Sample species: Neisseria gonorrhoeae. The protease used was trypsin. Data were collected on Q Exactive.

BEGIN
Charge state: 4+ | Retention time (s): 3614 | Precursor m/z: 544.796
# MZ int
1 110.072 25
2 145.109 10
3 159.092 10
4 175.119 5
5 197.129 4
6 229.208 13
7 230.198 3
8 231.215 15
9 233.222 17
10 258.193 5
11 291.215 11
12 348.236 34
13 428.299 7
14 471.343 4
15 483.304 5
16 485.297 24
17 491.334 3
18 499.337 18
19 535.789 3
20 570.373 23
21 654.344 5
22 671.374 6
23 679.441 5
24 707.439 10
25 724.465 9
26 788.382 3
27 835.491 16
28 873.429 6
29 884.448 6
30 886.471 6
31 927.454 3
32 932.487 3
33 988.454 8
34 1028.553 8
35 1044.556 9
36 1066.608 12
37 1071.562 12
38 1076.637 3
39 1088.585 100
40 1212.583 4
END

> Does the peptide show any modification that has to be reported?
Modified: yes (an iTRAQ 4-plex tag on the N-terminus and an iTRAQ 4-plex tag on K17).

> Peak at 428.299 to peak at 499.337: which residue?
The gap is 71.038, which matches alanine (A), residue mass 71.037.

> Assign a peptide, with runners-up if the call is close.
(+144.10)-ILGAAHQIQLNSDWHGK(+144.10), probable

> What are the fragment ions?
110.072 immonium H, 145.109 tag ion, 159.092 immonium W, 230.198 a1, 258.193 b1, 291.215 y1, 348.236 y2, 428.299 b3, 471.343 a4, 485.297 y3, 499.337 b4, 570.373 b5, 654.344 y4-NH3, 671.374 y4, 679.441 a6, 707.439 b6, 835.491 b7, 873.429 y6, 1076.637 b9

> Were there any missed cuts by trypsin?
No missed sites.

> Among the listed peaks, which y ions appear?
y1, y2, y3, y4 and y6.